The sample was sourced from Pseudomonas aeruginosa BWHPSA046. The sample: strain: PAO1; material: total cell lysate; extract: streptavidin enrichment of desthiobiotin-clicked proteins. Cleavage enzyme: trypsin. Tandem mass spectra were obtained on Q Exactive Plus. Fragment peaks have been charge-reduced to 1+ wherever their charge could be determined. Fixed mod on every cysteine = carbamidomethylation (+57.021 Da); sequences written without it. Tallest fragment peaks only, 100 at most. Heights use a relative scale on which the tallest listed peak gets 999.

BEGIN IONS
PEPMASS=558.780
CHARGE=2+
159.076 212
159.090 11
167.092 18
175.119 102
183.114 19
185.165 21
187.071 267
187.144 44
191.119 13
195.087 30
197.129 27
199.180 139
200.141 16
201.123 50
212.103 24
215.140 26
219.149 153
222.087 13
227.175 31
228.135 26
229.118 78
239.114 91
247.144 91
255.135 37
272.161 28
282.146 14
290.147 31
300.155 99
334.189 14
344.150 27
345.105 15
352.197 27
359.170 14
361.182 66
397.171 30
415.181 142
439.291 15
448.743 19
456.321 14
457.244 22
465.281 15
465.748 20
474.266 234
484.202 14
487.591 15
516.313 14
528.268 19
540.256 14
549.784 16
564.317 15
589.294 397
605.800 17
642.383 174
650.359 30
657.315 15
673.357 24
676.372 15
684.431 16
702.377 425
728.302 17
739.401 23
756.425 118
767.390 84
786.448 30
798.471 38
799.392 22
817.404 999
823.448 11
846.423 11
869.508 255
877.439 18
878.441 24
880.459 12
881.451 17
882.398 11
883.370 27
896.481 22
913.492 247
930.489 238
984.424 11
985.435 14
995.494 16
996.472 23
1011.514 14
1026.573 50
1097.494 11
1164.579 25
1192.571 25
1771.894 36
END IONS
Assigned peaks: 159.076 [a2] | 175.119 [y1] | 187.071 [b2] | 201.123 [LD-CO internal] | 229.118 [LD internal] | 272.161 [a3] | 282.146 [b3-H2O] | 290.147 [y2] | 300.155 [b3] | 361.182 [y3] | 397.171 [b4-H2O] | 415.181 [b4] | 457.244 [y4-NH3] | 465.748 [y8++] | 474.266 [y4] | 528.268 [b5] | 589.294 [y5] | 702.377 [y6] | 799.392 [y7-H2O] | 817.404 [y7] | 930.489 [y8]
What it could be:
1. DALDLDLADR [confident, 99%]
Formula: C46H77N13O19; Theoretical neutral mass: 1115.5459 Da; Precursor neutral mass: 1115.545 Da; Stretches of unproven order: D1-A2